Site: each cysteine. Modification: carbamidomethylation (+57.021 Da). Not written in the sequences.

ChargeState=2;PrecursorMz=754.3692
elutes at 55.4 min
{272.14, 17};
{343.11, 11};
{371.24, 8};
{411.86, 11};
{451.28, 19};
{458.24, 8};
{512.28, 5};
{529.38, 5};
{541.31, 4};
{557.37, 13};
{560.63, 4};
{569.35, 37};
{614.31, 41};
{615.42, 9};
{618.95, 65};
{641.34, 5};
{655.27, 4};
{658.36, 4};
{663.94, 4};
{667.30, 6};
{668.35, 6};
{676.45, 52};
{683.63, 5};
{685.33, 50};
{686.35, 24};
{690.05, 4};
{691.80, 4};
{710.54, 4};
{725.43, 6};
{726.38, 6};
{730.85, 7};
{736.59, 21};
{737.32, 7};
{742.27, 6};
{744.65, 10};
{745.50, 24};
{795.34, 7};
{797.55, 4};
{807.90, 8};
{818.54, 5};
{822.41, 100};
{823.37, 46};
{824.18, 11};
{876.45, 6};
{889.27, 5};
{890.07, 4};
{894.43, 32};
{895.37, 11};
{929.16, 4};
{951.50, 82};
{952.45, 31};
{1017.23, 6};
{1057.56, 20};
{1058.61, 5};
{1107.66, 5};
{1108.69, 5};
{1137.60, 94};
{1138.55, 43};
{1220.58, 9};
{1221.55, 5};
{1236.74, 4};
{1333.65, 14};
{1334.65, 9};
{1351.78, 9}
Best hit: GVDVWEHAYYLR [99%]
Formula: C71H98N18O19; Monoisotopic mass: 1506.7256 Da; Precursor mass error: -1.1 ppm; Bonds covered: 10 of 11
What each peak is: b3 = 272.14 | b4 = 371.24 | y6++ = 411.86 | y3 = 451.28 | b5 = 557.37 | y8++ = 569.35 | y4 = 614.31 | y4 13C = 615.42 | y9++ = 618.95 | y10++ = 676.45 | y5 = 685.33 | b6 = 686.35 | p-H2O++ = 745.50 | a7 = 795.34 | y6 = 822.41 | b8-H2O = 876.45 | b8 = 894.43 | b8 13C = 895.37 | y7 = 951.50 | y7 13C = 952.45 | b9 = 1057.56 | b9 13C = 1058.61 | y8 = 1137.60 | y8 13C = 1138.55 | b10 = 1220.58 | b10 13C = 1221.55 | y9 = 1236.74 | b11 = 1333.65 | y10 = 1351.78

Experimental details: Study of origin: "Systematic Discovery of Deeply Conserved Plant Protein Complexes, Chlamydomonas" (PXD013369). Derived from Chlamydomonas reinhardtii. Conditions of this sample: run type: fraction series; material: whole cells; fraction: 50. Proteins were proteolysed with trypsin. Tandem mass spectra were obtained by CID. Fragment masses are of low resolution, good to about 0.5 m/z.